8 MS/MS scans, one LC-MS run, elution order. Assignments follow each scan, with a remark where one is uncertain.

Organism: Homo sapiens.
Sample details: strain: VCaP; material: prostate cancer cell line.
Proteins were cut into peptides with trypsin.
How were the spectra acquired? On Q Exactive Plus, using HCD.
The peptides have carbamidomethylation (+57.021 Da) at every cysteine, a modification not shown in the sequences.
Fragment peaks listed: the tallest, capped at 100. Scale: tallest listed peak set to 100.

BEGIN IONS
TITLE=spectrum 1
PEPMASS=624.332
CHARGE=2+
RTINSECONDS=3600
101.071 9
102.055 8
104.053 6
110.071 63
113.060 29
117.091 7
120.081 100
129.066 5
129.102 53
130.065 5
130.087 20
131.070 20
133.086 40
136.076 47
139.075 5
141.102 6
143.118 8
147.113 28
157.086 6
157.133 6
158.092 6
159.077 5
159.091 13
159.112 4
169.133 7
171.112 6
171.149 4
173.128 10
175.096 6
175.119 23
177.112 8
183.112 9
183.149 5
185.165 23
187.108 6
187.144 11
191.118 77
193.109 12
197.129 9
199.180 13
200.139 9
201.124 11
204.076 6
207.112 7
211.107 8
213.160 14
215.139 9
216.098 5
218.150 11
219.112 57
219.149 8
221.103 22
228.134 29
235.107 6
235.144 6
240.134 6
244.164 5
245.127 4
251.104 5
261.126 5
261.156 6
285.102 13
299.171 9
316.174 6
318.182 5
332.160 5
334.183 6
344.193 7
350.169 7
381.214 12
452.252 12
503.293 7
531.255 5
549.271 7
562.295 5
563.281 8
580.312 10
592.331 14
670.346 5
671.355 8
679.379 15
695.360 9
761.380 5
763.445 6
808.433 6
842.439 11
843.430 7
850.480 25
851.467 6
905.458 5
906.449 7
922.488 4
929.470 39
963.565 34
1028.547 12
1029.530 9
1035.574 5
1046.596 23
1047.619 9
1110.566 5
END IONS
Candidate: AFVSYVQAYAK as its M+1 isotope
Conf.: fairly confident, 90%
Other contenders: n/a
Annotation: imm F = 120.081, a2 = 191.118, b2 = 219.112, y1-H2O = 129.102, imm Y = 136.076, y8 = 929.470, y1 = 147.113, y1-NH3 = 130.087, y6 = 679.379, y4 = 452.252, y9 = 1028.547, y3 = 381.214, y2 = 218.150, y2-NH3 = 201.124, y7 = 842.439, y5 = 580.312, imm Q = 101.071, y2-H2O = 200.139, int(VQA) = 299.171, y5-NH3 = 563.281, int(VSY) = 350.169, b3 = 318.182, int(VSY-H2O) = 332.160
Further peaks fit a co-eluting peptide: HM(ox)ISFLLGASR, charge 2, m/z 624.33; its peaks: y1 = 175.119, b2 = 285.102, y5 = 503.293, y7 = 763.445, y8 = 850.480, y9 = 963.565

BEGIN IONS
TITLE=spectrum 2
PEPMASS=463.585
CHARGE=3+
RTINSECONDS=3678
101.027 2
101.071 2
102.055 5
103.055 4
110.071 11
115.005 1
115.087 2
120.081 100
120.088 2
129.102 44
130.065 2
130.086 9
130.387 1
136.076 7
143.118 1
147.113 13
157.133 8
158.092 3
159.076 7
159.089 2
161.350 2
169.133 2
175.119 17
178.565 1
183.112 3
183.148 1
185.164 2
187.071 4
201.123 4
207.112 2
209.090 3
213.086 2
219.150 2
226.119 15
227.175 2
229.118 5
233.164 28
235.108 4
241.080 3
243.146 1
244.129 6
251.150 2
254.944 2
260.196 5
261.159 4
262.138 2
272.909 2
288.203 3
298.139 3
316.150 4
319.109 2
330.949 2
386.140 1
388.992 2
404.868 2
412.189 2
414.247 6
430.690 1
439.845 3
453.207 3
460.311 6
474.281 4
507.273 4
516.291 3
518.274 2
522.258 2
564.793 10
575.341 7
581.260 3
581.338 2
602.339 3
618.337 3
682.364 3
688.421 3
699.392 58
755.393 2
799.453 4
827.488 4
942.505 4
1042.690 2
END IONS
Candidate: FLDADKPQWLR
Conf.: confident, 99%
Other contenders: n/a
Annotation: imm F = 120.081, y5 = 699.392, a2 = 233.164, y1 = 175.119, int(PQ) = 226.119, y9^2+ = 564.793, int(DA-CO) = 159.076, int(DK) = 244.129, y6^2+ = 414.247, int(LD) = 229.118, int(LD-CO) = 201.123, y6 = 827.488, y3 = 474.281, b2 = 261.159, int(DA) = 187.071, y7 = 942.505, y5-NH3 = 682.364, y2 = 288.203, y1-NH3 = 158.092, y4 = 602.339, imm W = 159.089, imm Q = 101.071, b2-H2O = 243.146

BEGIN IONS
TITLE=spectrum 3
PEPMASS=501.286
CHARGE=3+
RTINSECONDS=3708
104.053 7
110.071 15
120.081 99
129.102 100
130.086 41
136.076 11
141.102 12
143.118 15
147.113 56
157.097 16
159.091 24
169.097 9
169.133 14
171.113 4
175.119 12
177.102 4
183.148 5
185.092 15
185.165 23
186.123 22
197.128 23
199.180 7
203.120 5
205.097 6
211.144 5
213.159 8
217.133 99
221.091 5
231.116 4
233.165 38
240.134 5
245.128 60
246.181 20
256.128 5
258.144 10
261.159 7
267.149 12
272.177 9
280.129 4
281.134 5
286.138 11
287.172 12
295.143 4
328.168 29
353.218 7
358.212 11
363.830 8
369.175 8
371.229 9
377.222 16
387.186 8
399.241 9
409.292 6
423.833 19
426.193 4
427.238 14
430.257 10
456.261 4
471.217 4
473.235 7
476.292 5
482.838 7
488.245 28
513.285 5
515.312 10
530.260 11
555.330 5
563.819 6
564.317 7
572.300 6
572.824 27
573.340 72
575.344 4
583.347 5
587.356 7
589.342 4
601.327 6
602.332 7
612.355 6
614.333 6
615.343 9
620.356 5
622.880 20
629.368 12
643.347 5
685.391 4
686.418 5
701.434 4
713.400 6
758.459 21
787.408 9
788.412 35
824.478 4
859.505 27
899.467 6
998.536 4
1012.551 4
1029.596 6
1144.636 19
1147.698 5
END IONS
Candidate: WTELLSKAAARQK
Conf.: leaning, 75%
Other contenders: n/a
Annotation: y1-H2O = 129.102, y5 = 573.340, y1 = 147.113, y1-NH3 = 130.086, y8 = 859.505, imm W = 159.091, y5^2+ = 287.172, b4 = 530.260, y8^2+ = 430.257, y2-NH3 = 258.144, a5 = 615.343, b11^2+ = 614.333, b5 = 643.347, b8-H2O^2+ = 456.261

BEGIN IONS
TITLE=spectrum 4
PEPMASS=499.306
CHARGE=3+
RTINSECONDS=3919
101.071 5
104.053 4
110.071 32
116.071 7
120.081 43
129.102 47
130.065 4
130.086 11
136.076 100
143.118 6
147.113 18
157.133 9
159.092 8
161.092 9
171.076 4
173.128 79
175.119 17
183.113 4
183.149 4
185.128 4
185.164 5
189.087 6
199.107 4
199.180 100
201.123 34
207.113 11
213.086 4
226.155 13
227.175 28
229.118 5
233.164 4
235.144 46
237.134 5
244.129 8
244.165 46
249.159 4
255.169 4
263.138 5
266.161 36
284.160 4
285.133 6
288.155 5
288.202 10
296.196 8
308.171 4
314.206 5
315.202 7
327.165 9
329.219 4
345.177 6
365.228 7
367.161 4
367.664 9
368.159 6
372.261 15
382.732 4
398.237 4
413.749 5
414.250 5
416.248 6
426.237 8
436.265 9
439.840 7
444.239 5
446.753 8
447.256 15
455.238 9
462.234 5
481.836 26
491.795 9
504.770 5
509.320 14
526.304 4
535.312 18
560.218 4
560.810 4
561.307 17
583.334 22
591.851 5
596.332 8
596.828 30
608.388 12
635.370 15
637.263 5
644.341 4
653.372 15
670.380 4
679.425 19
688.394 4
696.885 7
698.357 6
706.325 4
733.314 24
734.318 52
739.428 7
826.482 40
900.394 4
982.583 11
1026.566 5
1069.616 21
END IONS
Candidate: LLSLSGVFAVHKPK
Conf.: confident, 99%
Other contenders: n/a
Annotation: a2 = 199.180, y1-H2O = 129.102, y2 = 244.165, imm F = 120.081, imm H = 110.071, b2 = 227.175, y11-NH3^2+ = 583.334, y10 = 1069.616, y6 = 679.425, y10^2+ = 535.312, y1 = 147.113, y12^2+ = 635.370, y3 = 372.261, y4 = 509.320, y2-H2O = 226.155, y5 = 608.388, y1-NH3 = 130.086, y9 = 982.583, y9^2+ = 491.795, int(AVHK) = 436.265, int(FAVH) = 455.238, int(SGV) = 244.129, b3-H2O = 296.196, int(VHK) = 365.228, int(SLSG) = 345.177, int(SLS) = 288.155, b3 = 314.206, y7^2+ = 413.749, y11^2+ = 591.851, y10-H2O^2+ = 526.304, int(AVH) = 308.171

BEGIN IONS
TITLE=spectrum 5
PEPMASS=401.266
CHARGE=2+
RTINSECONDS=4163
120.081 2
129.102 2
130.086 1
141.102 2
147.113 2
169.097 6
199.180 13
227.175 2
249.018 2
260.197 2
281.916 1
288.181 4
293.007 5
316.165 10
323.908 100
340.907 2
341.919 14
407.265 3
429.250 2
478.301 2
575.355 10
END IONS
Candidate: LLPAFLK
Conf.: confident, 99%
Other contenders: n/a
Annotation: a2 = 199.180, int(PAF) = 316.165, y5 = 575.355, y5^2+ = 288.181, y3 = 407.265, y4 = 478.301, y1-H2O = 129.102, y1 = 147.113, y2 = 260.197, int(LPAF) = 429.250, b2 = 227.175, imm F = 120.081, y1-NH3 = 130.086

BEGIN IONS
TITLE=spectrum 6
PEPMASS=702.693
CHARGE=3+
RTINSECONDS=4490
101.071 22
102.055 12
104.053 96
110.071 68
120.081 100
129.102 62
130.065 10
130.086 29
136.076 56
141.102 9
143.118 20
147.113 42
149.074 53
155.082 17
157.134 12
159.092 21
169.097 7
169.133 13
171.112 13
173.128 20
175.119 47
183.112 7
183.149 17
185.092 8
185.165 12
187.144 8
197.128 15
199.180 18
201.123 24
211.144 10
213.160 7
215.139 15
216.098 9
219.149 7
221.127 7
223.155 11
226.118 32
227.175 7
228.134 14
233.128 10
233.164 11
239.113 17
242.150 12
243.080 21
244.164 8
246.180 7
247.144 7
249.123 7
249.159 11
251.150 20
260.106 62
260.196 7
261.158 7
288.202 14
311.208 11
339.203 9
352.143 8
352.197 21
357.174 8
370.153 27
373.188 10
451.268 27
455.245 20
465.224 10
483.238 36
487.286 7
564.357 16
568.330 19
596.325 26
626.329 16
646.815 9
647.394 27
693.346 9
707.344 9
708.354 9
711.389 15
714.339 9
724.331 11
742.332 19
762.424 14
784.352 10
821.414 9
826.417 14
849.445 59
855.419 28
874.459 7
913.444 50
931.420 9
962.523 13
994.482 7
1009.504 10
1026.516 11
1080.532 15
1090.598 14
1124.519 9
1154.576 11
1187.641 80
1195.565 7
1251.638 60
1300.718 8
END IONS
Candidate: MQIMTHLPGAISDM(ox)IYIR
Conf.: confident, 99%
Other contenders: n/a
Annotation: imm M = 104.053, y11-CH4SO = 1187.641, imm H = 110.071, b2 = 260.106, y11 = 1251.638, y7-CH4SO = 849.445, imm Y = 136.076, y7 = 913.444, y1 = 175.119, int(IMTH) = 483.238, int(PGA) = 226.118, b7 = 855.419, y3 = 451.268, int(MTH) = 370.153, imm Q = 101.071, b2-NH3 = 243.080, int(THL) = 352.197, b6 = 742.332, y4 = 564.357, y11^2+ = 626.329, y5 = 711.389, b10 = 1080.532, y2 = 288.202, y6 = 826.417, int(GAI) = 242.150, b6-H2O = 724.331, y10 = 1154.576, y8 = 1026.516, b3 = 373.188, b9 = 1009.504, int(LPGA) = 339.203, a6 = 714.339, int(MTH-H2O) = 352.143, y12-CH4SO = 1300.718

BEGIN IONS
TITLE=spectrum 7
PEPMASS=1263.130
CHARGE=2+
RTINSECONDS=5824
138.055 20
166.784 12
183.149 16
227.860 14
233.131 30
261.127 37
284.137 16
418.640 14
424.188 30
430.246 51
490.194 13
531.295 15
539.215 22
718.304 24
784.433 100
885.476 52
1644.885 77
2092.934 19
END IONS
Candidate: M(ox)LYDDAGVPISAMFITPGVTPWK
Conf.: fairly confident, 90%
Other contenders: n/a
Annotation: y7 = 784.433, y15 = 1644.885, y8 = 885.476, y3 = 430.246, b2 = 261.127, b3 = 424.188, a2 = 233.131, b7-CH4SO = 718.304, b4 = 539.215, int(PW) = 284.137, y4 = 531.295

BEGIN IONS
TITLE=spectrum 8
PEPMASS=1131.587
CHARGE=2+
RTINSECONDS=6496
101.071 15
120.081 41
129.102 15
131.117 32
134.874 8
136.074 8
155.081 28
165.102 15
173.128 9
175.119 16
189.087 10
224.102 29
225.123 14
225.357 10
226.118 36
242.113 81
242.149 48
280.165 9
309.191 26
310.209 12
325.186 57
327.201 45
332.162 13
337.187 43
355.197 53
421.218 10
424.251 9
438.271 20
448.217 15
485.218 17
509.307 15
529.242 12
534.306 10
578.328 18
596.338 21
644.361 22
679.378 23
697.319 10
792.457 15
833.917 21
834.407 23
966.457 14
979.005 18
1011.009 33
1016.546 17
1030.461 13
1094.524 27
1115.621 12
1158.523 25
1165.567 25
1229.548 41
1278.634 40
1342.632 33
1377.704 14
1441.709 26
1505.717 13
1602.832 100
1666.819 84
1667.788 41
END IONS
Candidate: LQPGSLPQVLAQATEMLYM(ox)R
Conf.: fairly confident, 85%
Other contenders: LQPGSLPQVLAQATEM(ox)LYMR [doubtful, 5%]
The doubt is over which residue is modified.
Annotation, assuming the first: y14-CH4SO = 1602.832, y14 = 1666.819, int(PGS) = 242.113, int(PQV) = 325.186, int(PGSL) = 355.197, b2 = 242.149, y10 = 1229.548, y18^2+ = 1011.009, y11 = 1342.632, int(PGS-H2O) = 224.102, y9-CH4SO = 1094.524, y12 = 1441.709, y9 = 1158.523, y10-CH4SO = 1165.567, b6 = 596.338, y14^2+ = 833.917, int(LPQV) = 438.271, b6-H2O = 578.328, y18-CH4SO^2+ = 979.005, y3 = 485.218, y1 = 175.119, int(PQVLA) = 509.307, imm Q = 101.071, b2-NH3 = 225.123, y8 = 1030.461, y3-CH4SO = 421.218, imm Y = 136.074